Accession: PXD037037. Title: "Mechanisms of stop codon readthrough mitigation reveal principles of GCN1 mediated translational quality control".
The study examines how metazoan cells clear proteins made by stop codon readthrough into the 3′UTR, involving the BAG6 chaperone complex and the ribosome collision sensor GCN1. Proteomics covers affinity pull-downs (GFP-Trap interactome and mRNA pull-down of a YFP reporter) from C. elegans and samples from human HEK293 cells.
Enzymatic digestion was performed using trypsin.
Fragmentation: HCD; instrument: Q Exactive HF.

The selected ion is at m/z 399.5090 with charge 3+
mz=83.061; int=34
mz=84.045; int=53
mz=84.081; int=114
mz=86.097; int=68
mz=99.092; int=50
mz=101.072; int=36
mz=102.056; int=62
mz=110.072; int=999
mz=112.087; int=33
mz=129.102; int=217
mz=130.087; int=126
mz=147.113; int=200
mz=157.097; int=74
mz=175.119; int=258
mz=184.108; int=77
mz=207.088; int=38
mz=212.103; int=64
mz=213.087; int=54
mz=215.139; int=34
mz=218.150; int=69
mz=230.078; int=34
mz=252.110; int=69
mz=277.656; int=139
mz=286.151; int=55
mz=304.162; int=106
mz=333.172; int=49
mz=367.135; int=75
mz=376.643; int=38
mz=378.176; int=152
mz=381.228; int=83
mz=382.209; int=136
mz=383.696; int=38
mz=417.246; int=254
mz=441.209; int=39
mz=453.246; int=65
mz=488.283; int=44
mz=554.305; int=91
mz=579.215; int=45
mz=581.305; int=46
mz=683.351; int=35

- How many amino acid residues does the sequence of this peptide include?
  Length: 9 residues.

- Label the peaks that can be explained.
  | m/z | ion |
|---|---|
| 175.119 | y1 |
| 304.162 | y2 |
| 417.246 | y3 |
| 554.305 | y4 |
| 277.656 | y4++ |
| 683.351 | y5 |
| 252.110 | b2 |
| 367.135 | b3 |
| 286.151 | y2-H2O |
| 333.172 | y5-H2O++ |
| 579.215 | b5-CH4SO |
| 378.176 | parent-CH4SO+++ |
| 230.078 | int ND |
| 84.045 | Imm-E-H2O |
| 86.097 | Imm-L/I |
| 102.056 | Imm-E |
| 110.072 | Imm-H |
| 112.087 | Imm-R-NH3 |

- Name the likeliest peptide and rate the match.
  HNDM[Oxidation]EHLER (99%)

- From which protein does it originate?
  Serine palmitoyltransferase 1 (sptl-1, P91079, Caenorhabditis elegans), residues 199 to 207.